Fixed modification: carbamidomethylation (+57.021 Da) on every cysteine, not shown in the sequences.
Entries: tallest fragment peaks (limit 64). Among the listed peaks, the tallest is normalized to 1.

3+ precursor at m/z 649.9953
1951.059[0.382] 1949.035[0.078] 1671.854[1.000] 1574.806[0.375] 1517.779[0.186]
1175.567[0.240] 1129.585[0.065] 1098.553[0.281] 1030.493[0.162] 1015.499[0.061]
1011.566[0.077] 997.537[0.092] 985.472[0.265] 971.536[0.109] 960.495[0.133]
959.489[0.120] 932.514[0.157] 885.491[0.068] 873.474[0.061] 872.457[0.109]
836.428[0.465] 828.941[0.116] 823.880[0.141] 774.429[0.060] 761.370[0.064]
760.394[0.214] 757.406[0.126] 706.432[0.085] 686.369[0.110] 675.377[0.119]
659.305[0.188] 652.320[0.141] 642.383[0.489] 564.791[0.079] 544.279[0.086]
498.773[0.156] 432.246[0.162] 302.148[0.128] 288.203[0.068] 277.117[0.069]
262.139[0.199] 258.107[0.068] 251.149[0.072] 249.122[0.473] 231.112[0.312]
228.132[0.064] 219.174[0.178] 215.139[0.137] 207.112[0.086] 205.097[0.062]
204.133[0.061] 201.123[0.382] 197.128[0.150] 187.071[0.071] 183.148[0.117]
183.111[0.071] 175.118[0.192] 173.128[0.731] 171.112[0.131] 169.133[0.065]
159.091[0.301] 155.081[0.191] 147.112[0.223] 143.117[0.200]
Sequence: EFPGFLEN(+0.98)QKDPLAVDK (80%); or EFPGFLENQ(+0.98)KDPLAVDK (15%)
The doubt is over which residue is modified.
Source protein: Protein S100-A10 (S100A10, P60903)
Ion assignments under the best match: y1 = 147.112; y2 = 262.139; y4 = 432.246; y6 = 642.383; y7 = 757.406; y8 = 885.491; y10^2+ = 564.791; y13 = 1517.779; y14 = 1574.806; y15 = 1671.854; y15^2+ = 836.428; b2 = 277.117; y9-NH3^2+ = 498.773; a2 = 249.122; internal FPG = 302.148; internal PGFLEN(+0.98) = 659.305

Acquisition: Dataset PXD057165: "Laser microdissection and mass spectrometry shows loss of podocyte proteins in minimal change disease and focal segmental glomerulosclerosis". Sample organism: Homo sapiens. Sample details: material: kidney glomeruli (laser-microdissected, FFPE biopsy); clinical group: membranous nephropathy. The sample was digested using trypsin. Acquired on Q Exactive.